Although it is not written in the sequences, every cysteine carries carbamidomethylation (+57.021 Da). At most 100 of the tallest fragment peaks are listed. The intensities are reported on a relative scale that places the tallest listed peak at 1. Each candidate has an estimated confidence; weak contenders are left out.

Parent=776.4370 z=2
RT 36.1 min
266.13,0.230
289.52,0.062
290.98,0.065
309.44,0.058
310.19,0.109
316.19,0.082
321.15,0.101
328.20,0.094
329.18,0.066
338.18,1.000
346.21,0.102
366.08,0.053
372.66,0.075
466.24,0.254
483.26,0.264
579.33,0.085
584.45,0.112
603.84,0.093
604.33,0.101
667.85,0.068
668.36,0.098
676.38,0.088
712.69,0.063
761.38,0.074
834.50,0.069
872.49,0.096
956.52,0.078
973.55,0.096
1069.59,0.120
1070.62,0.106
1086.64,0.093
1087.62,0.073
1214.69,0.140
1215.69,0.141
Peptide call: K[+72.0211]HQITYLIHQAK (confidence 0.75)
Measured neutral mass: 1550.859 Da
Peak assignments: 338.18 is b2, 483.26 is y4, 466.24 is b3, 266.13 is internal HQ, 1215.69 is y10 isotope, 1214.69 is y10, 1069.59 is b8, 310.19 is a2, 346.21 is y3, 321.15 is b2-NH3, 973.55 is y8, 872.49 is y7, 328.20 is y3-H2O, 603.84 is b9 2+, 1086.64 is y9, 676.38 is y11 2+, 579.33 is b4, 956.52 is b7, 667.85 is b10 2+, 329.18 is y3-NH3

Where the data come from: Organism(s): Homo sapiens. Sample details: strain: HepG2; material: cells; health: hepatoblastoma; genotype: SIRT1 knockout; extract: lysine lactylation peptide enrichment (pan anti-Kla). Digestion was done with trypsin. For these measurements the instrument was Q Exactive HF and fragmentation was done by HCD.